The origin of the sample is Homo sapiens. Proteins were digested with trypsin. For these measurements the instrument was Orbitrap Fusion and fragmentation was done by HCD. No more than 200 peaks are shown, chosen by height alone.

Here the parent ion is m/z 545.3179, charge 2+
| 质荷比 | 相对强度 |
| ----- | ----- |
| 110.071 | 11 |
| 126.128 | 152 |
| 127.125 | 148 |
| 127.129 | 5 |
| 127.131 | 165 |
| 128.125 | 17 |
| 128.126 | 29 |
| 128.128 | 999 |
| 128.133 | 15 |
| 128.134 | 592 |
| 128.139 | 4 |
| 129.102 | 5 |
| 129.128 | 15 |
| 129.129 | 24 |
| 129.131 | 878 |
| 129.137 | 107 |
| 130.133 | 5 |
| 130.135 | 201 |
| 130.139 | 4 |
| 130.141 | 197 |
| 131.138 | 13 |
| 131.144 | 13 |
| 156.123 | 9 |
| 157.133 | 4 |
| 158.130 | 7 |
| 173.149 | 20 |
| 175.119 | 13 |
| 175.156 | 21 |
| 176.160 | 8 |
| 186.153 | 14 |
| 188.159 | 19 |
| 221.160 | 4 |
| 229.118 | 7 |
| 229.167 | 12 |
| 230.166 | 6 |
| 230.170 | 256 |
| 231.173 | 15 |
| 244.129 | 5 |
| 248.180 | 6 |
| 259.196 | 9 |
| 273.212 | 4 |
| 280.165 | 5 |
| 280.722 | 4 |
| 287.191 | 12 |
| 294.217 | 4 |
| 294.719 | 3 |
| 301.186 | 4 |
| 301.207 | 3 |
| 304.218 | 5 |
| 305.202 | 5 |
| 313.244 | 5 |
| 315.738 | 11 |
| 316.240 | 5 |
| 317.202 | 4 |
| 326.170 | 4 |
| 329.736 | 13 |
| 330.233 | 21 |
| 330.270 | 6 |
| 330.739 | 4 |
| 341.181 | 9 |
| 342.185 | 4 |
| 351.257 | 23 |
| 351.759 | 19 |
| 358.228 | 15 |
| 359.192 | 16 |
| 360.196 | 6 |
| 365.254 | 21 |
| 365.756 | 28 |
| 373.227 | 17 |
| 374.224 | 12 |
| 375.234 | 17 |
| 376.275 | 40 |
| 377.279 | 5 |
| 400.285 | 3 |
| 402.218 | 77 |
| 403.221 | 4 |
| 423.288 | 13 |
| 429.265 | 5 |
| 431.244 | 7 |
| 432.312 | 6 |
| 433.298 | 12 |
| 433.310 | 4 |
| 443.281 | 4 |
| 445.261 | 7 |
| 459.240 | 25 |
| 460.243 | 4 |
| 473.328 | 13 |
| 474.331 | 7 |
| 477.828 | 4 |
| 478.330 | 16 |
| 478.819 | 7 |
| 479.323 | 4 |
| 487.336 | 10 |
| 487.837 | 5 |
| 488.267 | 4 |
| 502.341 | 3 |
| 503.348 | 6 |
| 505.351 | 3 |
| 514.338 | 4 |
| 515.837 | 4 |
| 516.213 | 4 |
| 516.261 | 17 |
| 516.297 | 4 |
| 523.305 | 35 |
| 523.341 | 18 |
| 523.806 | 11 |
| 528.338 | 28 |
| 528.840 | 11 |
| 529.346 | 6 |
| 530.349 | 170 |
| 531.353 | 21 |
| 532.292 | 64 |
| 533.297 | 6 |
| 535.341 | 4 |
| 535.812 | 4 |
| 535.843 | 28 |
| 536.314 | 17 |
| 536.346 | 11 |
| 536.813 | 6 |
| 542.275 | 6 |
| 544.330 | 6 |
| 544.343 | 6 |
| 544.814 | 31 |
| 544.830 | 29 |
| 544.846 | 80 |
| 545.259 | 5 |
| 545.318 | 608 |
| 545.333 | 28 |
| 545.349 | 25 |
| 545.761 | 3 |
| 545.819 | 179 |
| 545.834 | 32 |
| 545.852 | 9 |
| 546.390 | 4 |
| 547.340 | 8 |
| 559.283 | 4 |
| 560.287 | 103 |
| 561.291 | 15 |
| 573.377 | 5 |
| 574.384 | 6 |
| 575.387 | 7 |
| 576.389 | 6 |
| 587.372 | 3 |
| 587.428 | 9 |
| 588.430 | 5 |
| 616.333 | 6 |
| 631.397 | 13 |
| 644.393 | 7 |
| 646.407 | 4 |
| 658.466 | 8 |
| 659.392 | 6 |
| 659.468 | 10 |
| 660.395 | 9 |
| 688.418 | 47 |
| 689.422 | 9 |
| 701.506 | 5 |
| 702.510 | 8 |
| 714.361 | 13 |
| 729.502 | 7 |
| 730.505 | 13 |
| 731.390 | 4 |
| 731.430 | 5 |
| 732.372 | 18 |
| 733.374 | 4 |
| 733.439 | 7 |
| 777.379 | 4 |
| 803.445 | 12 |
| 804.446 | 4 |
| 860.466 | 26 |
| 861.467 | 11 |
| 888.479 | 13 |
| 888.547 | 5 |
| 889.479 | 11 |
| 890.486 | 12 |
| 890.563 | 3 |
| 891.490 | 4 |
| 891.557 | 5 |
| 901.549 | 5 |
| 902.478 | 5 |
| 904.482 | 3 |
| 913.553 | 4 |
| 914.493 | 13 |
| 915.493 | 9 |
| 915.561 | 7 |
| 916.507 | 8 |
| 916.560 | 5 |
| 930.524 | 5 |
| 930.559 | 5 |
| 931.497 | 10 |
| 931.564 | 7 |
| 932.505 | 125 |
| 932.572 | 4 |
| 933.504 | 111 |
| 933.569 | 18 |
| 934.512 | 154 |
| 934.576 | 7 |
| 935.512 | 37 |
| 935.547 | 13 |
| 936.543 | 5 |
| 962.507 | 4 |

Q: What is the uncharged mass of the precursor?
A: Take the m/z, subtract 1.00728, multiply what remains by 2, and you get 1088.621 Da.

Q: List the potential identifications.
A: (tmt)-GDGTPGK(tmt) (99%)

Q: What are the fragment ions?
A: 376.275 (y1), 433.298 (y2), 530.349 (y3), 631.397 (y4), 688.418 (y5), 803.445 (y6), 287.191 (b1), 402.218 (b2), 459.240 (b3), 560.287 (b4), 714.361 (b6), 542.275 (b4-H2O), 259.196 (a1), 374.224 (a2), 431.244 (a3), 532.292 (a4), 536.314 (precursor-H2O^2), 545.318 (precursor^2), 230.170 (whole tag), 126.128 (reporter ion), 127.125 (reporter ion), 127.129 (reporter ion), 127.131 (reporter ion), 128.125 (reporter ion), 128.126 (reporter ion), 128.128 (reporter ion), 128.133 (reporter ion), 128.134 (reporter ion), 128.139 (reporter ion), 129.128 (reporter ion), 129.129 (reporter ion), 129.131 (reporter ion), 129.137 (reporter ion), 130.133 (reporter ion), 130.135 (reporter ion), 130.139 (reporter ion), 130.141 (reporter ion), 131.138 (reporter ion), 131.144 (reporter ion), 231.173 (whole tag+i), 377.279 (y1+i), 403.221 (b2+i), 460.243 (b3+i), 531.353 (y3+i), 533.297 (a4+i), 536.813 (precursor-H2O^2+i), 561.291 (b4+i), 689.422 (y5+i), 804.446 (y6+i)

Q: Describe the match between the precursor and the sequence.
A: Calculation gives m/z 545.3189, hence an error of -1.8 ppm.

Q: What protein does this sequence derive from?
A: Cysteine-rich motor neuron 1 protein (CRIM1, Q9NZV1), residues 315 to 321.

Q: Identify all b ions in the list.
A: b1, b2, b3, b4 and b6.